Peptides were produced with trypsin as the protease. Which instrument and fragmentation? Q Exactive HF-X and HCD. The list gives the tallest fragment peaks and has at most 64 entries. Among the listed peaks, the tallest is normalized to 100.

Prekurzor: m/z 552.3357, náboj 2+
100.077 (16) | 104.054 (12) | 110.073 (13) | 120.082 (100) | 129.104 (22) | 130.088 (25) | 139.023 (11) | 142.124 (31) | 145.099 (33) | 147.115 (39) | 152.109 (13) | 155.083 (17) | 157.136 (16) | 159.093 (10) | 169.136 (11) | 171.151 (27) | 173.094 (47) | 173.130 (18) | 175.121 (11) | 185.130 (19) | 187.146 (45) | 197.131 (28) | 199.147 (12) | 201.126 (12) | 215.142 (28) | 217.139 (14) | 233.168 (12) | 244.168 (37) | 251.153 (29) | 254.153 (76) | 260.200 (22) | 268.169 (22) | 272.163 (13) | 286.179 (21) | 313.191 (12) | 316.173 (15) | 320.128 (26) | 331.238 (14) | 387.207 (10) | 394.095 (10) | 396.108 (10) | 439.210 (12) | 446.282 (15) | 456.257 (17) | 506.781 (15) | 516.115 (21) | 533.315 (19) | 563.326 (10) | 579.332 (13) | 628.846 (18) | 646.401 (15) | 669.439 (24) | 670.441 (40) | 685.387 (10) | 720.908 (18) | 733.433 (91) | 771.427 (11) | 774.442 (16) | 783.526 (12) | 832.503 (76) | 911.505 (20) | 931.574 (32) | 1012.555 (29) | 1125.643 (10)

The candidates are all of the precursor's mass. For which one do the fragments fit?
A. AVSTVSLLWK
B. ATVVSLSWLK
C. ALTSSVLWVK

Option B. b and y ions matched: 3 for A, 10 for B and 3 for C.

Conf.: secure
Fragment assignments: 147.115 -> y1 | 260.200 -> y2 | 446.282 -> y3 | 533.315 -> y4 | 646.401 -> y5 | 733.433 -> y6 | 832.503 -> y7 | 931.574 -> y8 | 173.094 -> b2 | 272.163 -> b3 | 129.104 -> y1-H2O | 130.088 -> y1-NH3 | 155.083 -> b2-H2O | 254.153 -> b3-H2O | 145.099 -> a2 | 244.168 -> a3 | 268.169 -> internal VVS-H2O | 286.179 -> internal VVS | 387.207 -> internal LSW | 159.093 -> imm. W